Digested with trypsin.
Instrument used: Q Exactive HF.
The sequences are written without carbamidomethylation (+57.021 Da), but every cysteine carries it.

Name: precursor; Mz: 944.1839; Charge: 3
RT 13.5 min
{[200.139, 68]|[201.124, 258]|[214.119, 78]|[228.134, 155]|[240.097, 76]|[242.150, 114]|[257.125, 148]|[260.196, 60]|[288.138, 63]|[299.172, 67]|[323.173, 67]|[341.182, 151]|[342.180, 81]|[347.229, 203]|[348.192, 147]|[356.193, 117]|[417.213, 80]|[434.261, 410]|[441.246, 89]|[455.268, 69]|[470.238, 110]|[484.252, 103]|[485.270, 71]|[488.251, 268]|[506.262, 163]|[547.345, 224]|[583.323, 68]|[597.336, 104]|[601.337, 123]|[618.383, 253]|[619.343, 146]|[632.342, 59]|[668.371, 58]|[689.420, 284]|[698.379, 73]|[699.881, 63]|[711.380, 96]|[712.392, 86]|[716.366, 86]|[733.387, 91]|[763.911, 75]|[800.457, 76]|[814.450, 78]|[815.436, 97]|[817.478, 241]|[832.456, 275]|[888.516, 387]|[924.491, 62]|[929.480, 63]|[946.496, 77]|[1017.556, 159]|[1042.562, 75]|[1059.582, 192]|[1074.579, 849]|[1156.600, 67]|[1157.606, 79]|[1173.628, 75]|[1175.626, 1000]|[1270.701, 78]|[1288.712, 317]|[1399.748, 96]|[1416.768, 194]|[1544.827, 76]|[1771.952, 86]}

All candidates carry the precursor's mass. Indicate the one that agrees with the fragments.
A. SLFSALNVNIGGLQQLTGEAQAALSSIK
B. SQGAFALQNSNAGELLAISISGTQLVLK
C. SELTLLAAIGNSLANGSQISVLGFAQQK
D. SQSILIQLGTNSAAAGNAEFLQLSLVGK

Choice A, SLFSALNVNIGGLQQLTGEAQAALSSIK. Matches among the b and y ions: 24 for A, 1 for B, 0 for C and 0 for D.

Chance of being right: 0.99
Fragment matches:
| m/z | ion |
|---|---|
| 260.196 | y2 |
| 347.229 | y3 |
| 434.261 | y4 |
| 547.345 | y5 |
| 618.383 | y6 |
| 689.420 | y7 |
| 817.478 | y8 |
| 888.516 | y9 |
| 1017.556 | y10 |
| 1074.579 | y11 |
| 1175.626 | y12 |
| 1288.712 | y13 |
| 1416.768 | y14 |
| 1544.827 | y15 |
| 1771.952 | y18 |
| 201.124 | b2 |
| 348.192 | b3 |
| 506.262 | b5 |
| 619.343 | b6 |
| 733.387 | b7 |
| 832.456 | b8 |
| 946.496 | b9 |
| 1059.582 | b10 |
| 1173.628 | b12 |
| 800.457 | y8-NH3 |
| 1157.606 | y12-H2O |
| 1270.701 | y13-H2O |
| 1399.748 | y14-NH3 |
| 699.881 | y14-H2O++ |
| 763.911 | y15-H2O++ |
| 417.213 | b4-H2O |
| 488.251 | b5-H2O |
| 601.337 | b6-H2O |
| 716.366 | b7-NH3 |
| 814.450 | b8-H2O |
| 815.436 | b8-NH3 |
| 929.480 | b9-NH3 |
| 1042.562 | b10-NH3 |
| 1156.600 | b12-NH3 |
| 200.139 | LN-CO internal |
| 214.119 | NV internal |
| 228.134 | LN internal |
| 242.150 | LQ internal |
| 257.125 | QQ internal |
| 299.172 | ALN internal |
| 342.180 | NIGG internal |
| 356.193 | GGLQ internal |
| 441.246 | LNVN internal |